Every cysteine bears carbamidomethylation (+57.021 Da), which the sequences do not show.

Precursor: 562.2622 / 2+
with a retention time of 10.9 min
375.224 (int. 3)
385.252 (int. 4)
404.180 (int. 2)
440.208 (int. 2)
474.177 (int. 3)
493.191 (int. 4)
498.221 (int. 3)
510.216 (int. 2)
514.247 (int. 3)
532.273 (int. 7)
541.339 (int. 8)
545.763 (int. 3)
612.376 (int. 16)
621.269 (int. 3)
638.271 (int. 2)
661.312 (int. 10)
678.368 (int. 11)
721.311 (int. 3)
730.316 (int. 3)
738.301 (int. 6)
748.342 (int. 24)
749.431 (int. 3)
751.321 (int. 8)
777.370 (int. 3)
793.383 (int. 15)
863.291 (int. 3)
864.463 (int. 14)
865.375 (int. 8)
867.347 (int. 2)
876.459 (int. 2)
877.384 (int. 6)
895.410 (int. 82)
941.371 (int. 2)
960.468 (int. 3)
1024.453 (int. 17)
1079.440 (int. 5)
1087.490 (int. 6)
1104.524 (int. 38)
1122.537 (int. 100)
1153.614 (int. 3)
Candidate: VEFSEEQQK, 99%
Modified residues: none; Formula: C48H74N12O19; Cleavages seen: 5 of 8; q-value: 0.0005; Precursor neutral mass: 1122.510 Da; Order taken from the database: E6-K9
Annotated peaks: 474.177 internal SEEQ | 493.191 internal EFSE | 532.273 y4+ | 661.312 y5+ | 748.342 y6+ | 895.410 y7+ | 1024.453 y8+

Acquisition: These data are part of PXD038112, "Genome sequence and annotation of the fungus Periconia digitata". Species of origin: Periconia digitata. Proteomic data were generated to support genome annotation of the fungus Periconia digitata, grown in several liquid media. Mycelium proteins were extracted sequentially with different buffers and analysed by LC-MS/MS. Conditions of this sample: strain: Y3 (CNCM I-4278); material: mycelium. Cleavage enzyme: trypsin. Instrument used: timsTOF Pro.